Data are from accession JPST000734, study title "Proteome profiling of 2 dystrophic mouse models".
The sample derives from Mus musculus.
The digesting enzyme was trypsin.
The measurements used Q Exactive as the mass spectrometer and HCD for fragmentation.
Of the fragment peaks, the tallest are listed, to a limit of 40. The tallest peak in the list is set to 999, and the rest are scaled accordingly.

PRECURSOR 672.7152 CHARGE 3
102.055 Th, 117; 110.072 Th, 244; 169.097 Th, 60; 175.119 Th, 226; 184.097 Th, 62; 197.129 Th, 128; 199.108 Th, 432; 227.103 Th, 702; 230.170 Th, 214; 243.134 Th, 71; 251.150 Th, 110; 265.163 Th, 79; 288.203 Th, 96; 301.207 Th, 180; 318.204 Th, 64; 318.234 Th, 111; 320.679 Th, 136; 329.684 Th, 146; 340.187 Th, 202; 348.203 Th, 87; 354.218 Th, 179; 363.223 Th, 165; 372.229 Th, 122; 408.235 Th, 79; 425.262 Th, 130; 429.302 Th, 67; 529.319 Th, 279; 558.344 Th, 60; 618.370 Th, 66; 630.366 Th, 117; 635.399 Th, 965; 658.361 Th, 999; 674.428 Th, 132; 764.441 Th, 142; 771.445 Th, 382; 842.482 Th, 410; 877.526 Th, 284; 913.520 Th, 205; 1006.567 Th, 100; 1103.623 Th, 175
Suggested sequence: (tmt)-AK(succ)EIAAPELEPLHLR (strong)
Modifications: a TMT 6/10/11-plex tag on the N-terminus and succinylation on K2
Elemental formula: C88[13C]4H151N22[15N]O27
Explained intensity: 88%
Bond coverage: 13 of 14
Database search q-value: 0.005
Source protein: Titin (Ttn, A2ASS6)
Position in protein: 1675-1689
Protein's organism: Mus musculus
Measured neutral mass: 2015.124 Da
Order not fixed by the main ion series: P11-L12
Annotation:
  102.055 imm. E
  110.072 imm. H
  169.097 internal AP
  175.119 y1+
  199.108 internal PE-CO
  227.103 internal PE
  230.170 whole tag
  243.134 internal EI
  251.150 internal LH
  265.163 b2++
  288.203 y2+
  301.207 b1+
  318.204 y5++
  320.679 b3-H2O++
  329.684 b3++
  340.187 internal PEL
  348.203 internal PLH
  408.235 y3-NH3+
  425.262 y3+
  529.319 b2+
  618.370 y5-NH3+
  630.366 a3+
  635.399 y5+
  658.361 b3+
  764.441 y6+
  771.445 b4+
  842.482 b5+
  877.526 y7+
  913.520 b6+
  1006.567 y8+
  1103.623 y9+